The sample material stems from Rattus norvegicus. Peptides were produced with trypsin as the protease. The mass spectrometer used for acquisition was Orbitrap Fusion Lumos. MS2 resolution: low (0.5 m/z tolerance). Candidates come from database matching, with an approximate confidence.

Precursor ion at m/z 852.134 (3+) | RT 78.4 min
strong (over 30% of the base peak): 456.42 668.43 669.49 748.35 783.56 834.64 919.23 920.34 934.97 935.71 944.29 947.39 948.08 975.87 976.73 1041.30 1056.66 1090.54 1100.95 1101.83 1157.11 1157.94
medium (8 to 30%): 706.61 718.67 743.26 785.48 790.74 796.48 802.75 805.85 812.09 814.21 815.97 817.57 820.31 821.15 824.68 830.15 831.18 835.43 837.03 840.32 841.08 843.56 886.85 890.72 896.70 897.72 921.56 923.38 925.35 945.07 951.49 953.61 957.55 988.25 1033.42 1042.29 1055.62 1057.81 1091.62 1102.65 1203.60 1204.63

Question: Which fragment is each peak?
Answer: y4 456.42, y6 668.43, y6 M+1 669.49, y13^2 or b6 718.67, y7 783.56, y14^2 796.48, b15^2 830.15, b16^2 886.85, y16^2 890.72, y8 896.70, y17^2 919.23, b17^2 944.29, y18^2 975.87, y20^2 1100.95, y21^2 1157.11

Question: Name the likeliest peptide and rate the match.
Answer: QLLSYIGSTRPLVTELDPDAPIR, confident